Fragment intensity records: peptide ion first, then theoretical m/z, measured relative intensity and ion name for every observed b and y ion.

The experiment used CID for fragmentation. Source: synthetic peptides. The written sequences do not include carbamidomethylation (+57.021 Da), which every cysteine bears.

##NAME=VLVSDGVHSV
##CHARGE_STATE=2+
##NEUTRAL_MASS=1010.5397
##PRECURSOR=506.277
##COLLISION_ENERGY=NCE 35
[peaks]
mass=912.479, height=20 (y9)
mass=807.436, height=10 (b8)
mass=799.394, height=729 (y8)
mass=700.326, height=400 (y7)
mass=670.377, height=50 (b7)
mass=613.294, height=80 (y6)
mass=514.287, height=20 (b5)
mass=498.267, height=80 (y5)
mass=456.743, height=999 (y9 2+)
mass=447.738, height=100 (b9 2+)
mass=441.246, height=10 (y4)
mass=400.201, height=100 (y8 2+)
mass=399.260, height=30 (b4)
mass=342.177, height=80 (y3)
mass=312.228, height=100 (b3)
mass=213.160, height=330 (b2)

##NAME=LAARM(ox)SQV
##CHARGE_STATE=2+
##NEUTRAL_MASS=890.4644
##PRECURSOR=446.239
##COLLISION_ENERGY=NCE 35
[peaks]
mass=778.388, height=40 (y7)
mass=774.393, height=120 (b7)
mass=707.350, height=310 (y6)
mass=646.334, height=100 (b6)
mass=636.313, height=50 (y5)
mass=559.302, height=50 (b5)
mass=480.212, height=20 (y4)
mass=412.267, height=50 (b4)
mass=389.697, height=60 (y7 2+)
mass=387.700, height=999 (b7 2+)
mass=354.179, height=50 (y6 2+)
mass=333.177, height=50 (y3)
mass=323.671, height=40 (b6 2+)
mass=256.166, height=20 (b3)
mass=246.145, height=30 (y2)
mass=185.128, height=150 (b2)

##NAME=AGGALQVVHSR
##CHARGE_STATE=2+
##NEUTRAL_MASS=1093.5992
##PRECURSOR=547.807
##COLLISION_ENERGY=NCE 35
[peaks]
mass=966.548, height=27 (y9)
mass=920.495, height=81 (b10)
mass=838.489, height=243 (y7)
mass=833.463, height=297 (b9)
mass=725.405, height=864 (y6)
mass=696.404, height=189 (b8)
mass=597.336, height=810 (b7)
mass=512.288, height=513 (y10 2+)
mass=498.267, height=918 (b6)
mass=483.778, height=675 (y9 2+)
mass=460.751, height=108 (b10 2+)
mass=455.267, height=216 (y8 2+)
mass=419.748, height=270 (y7 2+)
mass=417.235, height=81 (b9 2+)
mass=399.210, height=621 (y3)
mass=370.208, height=189 (b5)
mass=363.206, height=54 (y6 2+)
mass=262.151, height=243 (y2)
mass=257.124, height=162 (b4)
mass=186.087, height=54 (b3)
mass=175.119, height=999 (y1)

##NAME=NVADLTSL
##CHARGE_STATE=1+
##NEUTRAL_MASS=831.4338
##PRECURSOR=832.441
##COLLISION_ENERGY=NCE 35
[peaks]
mass=718.398, height=20 (y7)
mass=701.346, height=470 (b7)
mass=619.330, height=160 (y6)
mass=614.314, height=999 (b6)
mass=548.293, height=100 (y5)
mass=513.267, height=460 (b5)
mass=433.266, height=40 (y4)
mass=400.183, height=160 (b4)
mass=320.182, height=20 (y3)
mass=285.156, height=20 (b3)

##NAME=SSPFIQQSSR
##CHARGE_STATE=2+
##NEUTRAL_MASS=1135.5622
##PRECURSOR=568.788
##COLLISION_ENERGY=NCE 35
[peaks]
mass=962.458, height=40 (b9)
mass=865.453, height=10 (y7)
mass=788.394, height=20 (b7)
mass=718.384, height=30 (y6)
mass=660.335, height=10 (b6)
mass=605.300, height=80 (y5)
mass=532.277, height=40 (b5)
mass=525.272, height=10 (y9 2+)
mass=481.756, height=999 (y8 2+)
mass=477.242, height=30 (y4)
mass=349.183, height=20 (y3)

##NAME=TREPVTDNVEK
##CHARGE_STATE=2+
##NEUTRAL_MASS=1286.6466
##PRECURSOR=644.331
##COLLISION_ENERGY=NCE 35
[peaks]
mass=1141.548, height=609 (b10)
mass=1030.505, height=110 (y9)
mass=1012.506, height=579 (b9)
mass=913.437, height=390 (b8)
mass=901.463, height=270 (y8)
mass=804.410, height=10 (y7)
mass=799.394, height=999 (b7)
mass=705.341, height=150 (y6)
mass=684.367, height=110 (b6)
mass=604.294, height=80 (y5)
mass=593.807, height=20 (y10 2+)
mass=583.320, height=290 (b5)
mass=571.278, height=30 (b10 2+)
mass=506.757, height=170 (b9 2+)
mass=489.267, height=629 (y4)
mass=484.251, height=100 (b4)
mass=457.222, height=110 (b8 2+)
mass=400.201, height=10 (b7 2+)
mass=387.199, height=140 (b3)
mass=375.224, height=50 (y3)
mass=276.155, height=170 (y2)
mass=258.156, height=290 (b2)

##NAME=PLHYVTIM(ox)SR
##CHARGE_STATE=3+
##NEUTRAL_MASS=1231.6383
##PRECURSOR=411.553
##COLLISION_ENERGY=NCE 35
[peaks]
mass=722.387, height=25 (y6)
mass=711.382, height=125 (b6)
mass=623.318, height=999 (y5)
mass=610.335, height=200 (b5)
mass=568.300, height=75 (y9 2+)
mass=522.270, height=312 (y4)
mass=511.758, height=100 (y8 2+)
mass=511.266, height=325 (b4)
mass=486.255, height=50 (b8 2+)
mass=443.229, height=62 (y7 2+)
mass=361.697, height=50 (y6 2+)
mass=356.195, height=212 (b6 2+)
mass=348.203, height=137 (b3)
mass=312.163, height=262 (y5 2+)
mass=305.671, height=612 (b5 2+)
mass=262.151, height=237 (y2)
mass=256.137, height=62 (b4 2+)
mass=205.097, height=12 (y3 2+)
mass=175.119, height=25 (y1)

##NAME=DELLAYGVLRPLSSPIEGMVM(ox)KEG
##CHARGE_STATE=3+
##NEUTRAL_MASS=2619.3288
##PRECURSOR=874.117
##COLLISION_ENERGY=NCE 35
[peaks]
mass=1514.821, height=30 (b14)
mass=1490.723, height=300 (y14)
mass=1427.789, height=20 (b13)
mass=1393.670, height=20 (y13)
mass=1340.757, height=20 (b12)
mass=1280.586, height=40 (y12)
mass=1253.158, height=40 (y23 2+)
mass=1227.673, height=10 (b11)
mass=1208.634, height=100 (b22 2+)
mass=1193.554, height=50 (y11)
mass=1188.637, height=210 (y22 2+)
mass=1144.587, height=80 (b21 2+)
mass=1132.095, height=450 (y21 2+)
mass=1130.620, height=509 (b10)
mass=1106.522, height=70 (y10)
mass=1075.553, height=869 (y20 2+)
mass=1071.069, height=120 (b20 2+)
mass=1040.034, height=899 (y19 2+)
mass=1021.535, height=120 (b19 2+)
mass=1009.469, height=30 (y9)
mass=974.519, height=300 (b9)
mass=958.503, height=829 (y18 2+)
mass=956.015, height=40 (b18 2+)
mass=929.992, height=130 (y17 2+)
mass=927.504, height=80 (b17 2+)
mass=896.385, height=100 (y8)
mass=880.458, height=60 (y16 2+)
mass=862.983, height=50 (b16 2+)
mass=861.435, height=150 (b8)
mass=823.916, height=959 (y15 2+)
mass=806.441, height=80 (b15 2+)
mass=767.343, height=190 (y7)
mass=762.367, height=140 (b7)
mass=757.914, height=60 (b14 2+)
mass=745.865, height=999 (y14 2+)
mass=714.398, height=50 (b13 2+)
mass=710.321, height=80 (y6)
mass=705.345, height=190 (b6)
mass=697.339, height=40 (y13 2+)
mass=670.882, height=50 (b12 2+)
mass=640.797, height=70 (y12 2+)
mass=614.340, height=20 (b11 2+)
mass=597.281, height=40 (y11 2+)
mass=579.281, height=60 (y5)
mass=565.814, height=579 (b10 2+)
mass=553.765, height=60 (y10 2+)
mass=542.282, height=140 (b5)
mass=505.238, height=10 (y9 2+)
mass=480.212, height=50 (y4)
mass=471.245, height=90 (b4)
mass=448.696, height=20 (y8 2+)
mass=384.175, height=20 (y7 2+)
mass=358.161, height=140 (b3)
mass=333.177, height=30 (y3)
mass=245.077, height=10 (b2)

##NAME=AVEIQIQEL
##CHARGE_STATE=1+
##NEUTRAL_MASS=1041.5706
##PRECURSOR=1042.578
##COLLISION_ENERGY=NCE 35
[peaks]
mass=911.483, height=999 (b8)
mass=872.472, height=50 (y7)
mass=782.441, height=300 (b7)
mass=743.430, height=70 (y6)
mass=654.382, height=519 (b6)
mass=630.346, height=90 (y5)
mass=541.298, height=170 (b5)
mass=502.287, height=40 (y4)
mass=413.239, height=60 (b4)
mass=389.203, height=10 (y3)
mass=300.155, height=20 (b3)

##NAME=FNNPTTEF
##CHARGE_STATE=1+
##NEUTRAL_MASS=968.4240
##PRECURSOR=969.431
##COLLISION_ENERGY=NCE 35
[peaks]
mass=822.363, height=20 (y7)
mass=804.352, height=999 (b7)
mass=708.320, height=353 (y6)
mass=675.310, height=242 (b6)
mass=594.277, height=878 (y5)
mass=574.262, height=81 (b5)
mass=497.224, height=10 (y4)
mass=396.177, height=30 (y3)
mass=376.162, height=30 (b3)